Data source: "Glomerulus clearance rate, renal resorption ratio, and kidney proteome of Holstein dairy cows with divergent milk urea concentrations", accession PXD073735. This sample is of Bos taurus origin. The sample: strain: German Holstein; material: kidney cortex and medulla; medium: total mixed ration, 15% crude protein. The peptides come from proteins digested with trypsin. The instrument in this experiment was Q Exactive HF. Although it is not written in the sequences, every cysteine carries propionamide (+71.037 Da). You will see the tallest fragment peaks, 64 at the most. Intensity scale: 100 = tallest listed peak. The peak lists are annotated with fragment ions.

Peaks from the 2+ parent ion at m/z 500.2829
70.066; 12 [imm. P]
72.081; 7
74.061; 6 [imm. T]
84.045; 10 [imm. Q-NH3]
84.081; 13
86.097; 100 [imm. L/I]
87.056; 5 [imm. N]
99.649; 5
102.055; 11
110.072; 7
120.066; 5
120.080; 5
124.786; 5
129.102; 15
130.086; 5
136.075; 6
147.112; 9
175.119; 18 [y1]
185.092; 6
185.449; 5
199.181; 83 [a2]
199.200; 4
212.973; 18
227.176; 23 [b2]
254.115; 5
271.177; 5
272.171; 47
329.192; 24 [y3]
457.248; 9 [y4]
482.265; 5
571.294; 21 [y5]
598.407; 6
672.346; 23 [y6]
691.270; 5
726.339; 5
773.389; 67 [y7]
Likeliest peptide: LLTTNQPGR
How sure: 0.99
Formula: C42H74N14O14; Mass error: +0.4 ppm; Bonds covered: 6 of 8; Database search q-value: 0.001; Precursor neutral mass: 998.551 Da